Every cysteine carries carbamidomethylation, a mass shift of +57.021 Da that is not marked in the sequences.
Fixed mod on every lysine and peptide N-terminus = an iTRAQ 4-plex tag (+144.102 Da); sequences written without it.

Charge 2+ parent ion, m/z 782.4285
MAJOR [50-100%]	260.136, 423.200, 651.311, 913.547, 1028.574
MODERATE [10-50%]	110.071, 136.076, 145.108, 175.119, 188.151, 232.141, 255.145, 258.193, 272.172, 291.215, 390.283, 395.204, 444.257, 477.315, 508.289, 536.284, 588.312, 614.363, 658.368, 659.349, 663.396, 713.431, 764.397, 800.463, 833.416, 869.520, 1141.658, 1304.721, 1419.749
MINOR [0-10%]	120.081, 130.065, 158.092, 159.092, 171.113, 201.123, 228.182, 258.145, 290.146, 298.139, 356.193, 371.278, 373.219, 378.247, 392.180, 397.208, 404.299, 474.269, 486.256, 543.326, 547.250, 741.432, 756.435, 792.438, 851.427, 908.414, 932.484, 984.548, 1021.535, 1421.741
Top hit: DYIDISVAVATPR
Chance of being right: 99%
Mods: only the fixed ones
Calculated mass: 1562.8426 Da
Precursor mass error: -0.1 ppm
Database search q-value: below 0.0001
Protein: Dihydrolipoyllysine-residue succinyltransferase component of 2-oxoglutarate dehydrogenase complex, mitochondrial (Dlst, Q9D2G2)
Neutral mass: 1562.842 Da
Peak identities:
175.119 → y1+
272.172 → y2+
373.219 → y3+
444.257 → y4+
543.326 → y5+
614.363 → y6+
713.431 → y7+
800.463 → y8+
913.547 → y9+
1028.574 → y10+
1141.658 → y11+
1304.721 → y12+
260.136 → b1+
423.200 → b2+
536.284 → b3+
651.311 → b4+
764.397 → b5+
851.427 → b6+
1021.535 → b8+
158.092 → y1-NH3+
255.145 → y2-NH3+
356.193 → y3-NH3+
833.416 → b6-H2O+
932.484 → b7-H2O+
232.141 → a1+
395.204 → a2+
508.289 → a3+
171.113 → internal VA
201.123 → internal IS
258.145 → internal SVA
392.180 → internal YID
136.076 → immonium Y
145.108 → cleaved tag

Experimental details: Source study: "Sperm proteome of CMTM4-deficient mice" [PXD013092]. Sample source (organism): Mus musculus. Recorded for this sample: material: sperm; itraq mix: Cmtm4 knockout and wild type. Proteolysis was carried out with trypsin. The data come from Q Exactive.